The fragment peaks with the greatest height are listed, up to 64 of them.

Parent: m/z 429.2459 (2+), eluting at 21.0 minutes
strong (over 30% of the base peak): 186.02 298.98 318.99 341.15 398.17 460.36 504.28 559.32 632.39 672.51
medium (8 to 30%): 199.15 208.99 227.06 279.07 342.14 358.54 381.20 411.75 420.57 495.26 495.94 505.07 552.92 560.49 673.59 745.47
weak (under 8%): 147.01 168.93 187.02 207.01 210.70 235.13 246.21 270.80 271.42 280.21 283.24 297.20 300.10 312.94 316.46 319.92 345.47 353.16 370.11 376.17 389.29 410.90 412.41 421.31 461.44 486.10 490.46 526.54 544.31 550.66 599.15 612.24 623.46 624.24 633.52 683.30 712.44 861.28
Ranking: {"ANIVDVAR": "secure, 99%"}
Molecular formula: C36H64N12O12 | Monoisotopic mass: 856.4767 Da | Share of listed intensity explained: 42% | Cleavages seen: 5 of 7 | Observed mass: 856.477 Da | Order not fixed by the main ion series: A1-N2, D5-V6
Interpreted peaks:
246.21: y2+ +AR
460.36: y4+ +DV
559.32: y5+ +V
672.51: y6+ +I
186.02: b2+ +AN
298.98: b3+ +I
398.17: b4+ +V
612.24: b6+ +DV
683.30: b7+ +A
168.93: b2-NH3+
381.20: b4-NH3+
495.26: b5-H2O+
461.44: y4+ M+1
560.49: y5+ M+1
673.59: y6+ M+1

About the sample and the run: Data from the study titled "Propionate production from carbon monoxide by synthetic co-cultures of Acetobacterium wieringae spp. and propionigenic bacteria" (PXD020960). Organisms in this study: Acetobacterium wieringae and Anaerotignum neopropionicum DSM 3847. Sample details: strain: Acetobacterium wieringae strain JM + Anaerotignum neopropionicum DSM 3847; material: cell pellet; treatment: carbon monoxide with 20 mM acetate; medium: basal medium with 1 mM formate, 0.1 g/L yeast extract, 20 mM acetate, CO/N2/CO2 (50:30:20) headspace; time: day 15; extract: SDS lysate, in-gel trypsin digest; fraction: gel slice 4. The peptides result from digestion with trypsin. The fragmentation method was CID, and the measurements were made on LTQ Orbitrap. Fragment m/z values are accurate only to about 0.5.